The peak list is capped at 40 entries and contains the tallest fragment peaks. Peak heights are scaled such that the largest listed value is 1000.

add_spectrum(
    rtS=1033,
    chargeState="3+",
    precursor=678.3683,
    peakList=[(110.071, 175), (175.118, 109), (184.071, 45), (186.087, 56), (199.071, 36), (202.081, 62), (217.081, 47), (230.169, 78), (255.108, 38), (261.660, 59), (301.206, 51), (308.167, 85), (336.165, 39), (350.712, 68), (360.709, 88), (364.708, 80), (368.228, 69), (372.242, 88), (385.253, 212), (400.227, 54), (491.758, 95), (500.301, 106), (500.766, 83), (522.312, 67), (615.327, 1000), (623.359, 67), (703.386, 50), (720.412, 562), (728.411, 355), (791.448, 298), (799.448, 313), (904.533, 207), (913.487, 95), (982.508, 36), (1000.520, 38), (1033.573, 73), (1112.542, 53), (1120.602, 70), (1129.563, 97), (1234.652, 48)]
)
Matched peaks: 175.118: y1 +R; 385.253: y3 +PI; 522.312: y4 +H; 261.660: y4++; 623.359: y5 +T; 720.412: y6 +P; 360.709: y6++; 791.448: y7 +A; 904.533: y8 +L; 1033.573: y9 +E; 1120.602: y10 +S; 1234.652: y11 +N; 301.206: b1 +[TMT6plex]-A; 372.242: b2 +A; 500.301: b3 +Q; 615.327: b4 +D; 728.411: b5 +I; 799.448: b6 +A; 913.487: b7 +N; 1000.520: b8 +S; 1129.563: b9 +E; 368.228: y3-NH3; 703.386: y6-NH3; 982.508: b8-H2O; 1112.542: b9-NH3; 184.071: internal NS-H2O; 186.087: internal AN; 199.071: internal SE-H2O; 202.081: internal NS; 217.081: internal SE; 336.165: internal PTH; 110.071: imm. H; 230.169: whole tag
Proposed sequence: [TMT6plex]-AAQDIANSELAPTHPIR [0.99]
Modified residues: a TMT 6/10/11-plex tag on the N-terminus
Elemental formula: C85[13C]4H146N25[15N]O28
Theoretical neutral mass: 2032.0904 Da
Error: -3.6 ppm
Intensity explained: 90%
Cleavages seen: 15 of 16
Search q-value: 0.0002
Neutral mass: 2032.083 Da
Stretches of unproven order: P15-I16

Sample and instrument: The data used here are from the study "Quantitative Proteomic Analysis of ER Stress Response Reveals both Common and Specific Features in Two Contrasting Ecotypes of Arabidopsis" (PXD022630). This sample is of Arabidopsis thaliana origin. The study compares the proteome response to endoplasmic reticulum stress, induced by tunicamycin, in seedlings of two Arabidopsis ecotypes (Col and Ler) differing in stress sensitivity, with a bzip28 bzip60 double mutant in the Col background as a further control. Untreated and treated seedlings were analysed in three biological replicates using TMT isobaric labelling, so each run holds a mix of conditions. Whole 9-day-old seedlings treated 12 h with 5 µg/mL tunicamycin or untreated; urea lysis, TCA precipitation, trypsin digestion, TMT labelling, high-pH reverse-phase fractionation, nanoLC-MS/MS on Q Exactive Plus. Recorded for this sample: material: whole seedlings. The protease used was trypsin. Fragmentation = HCD.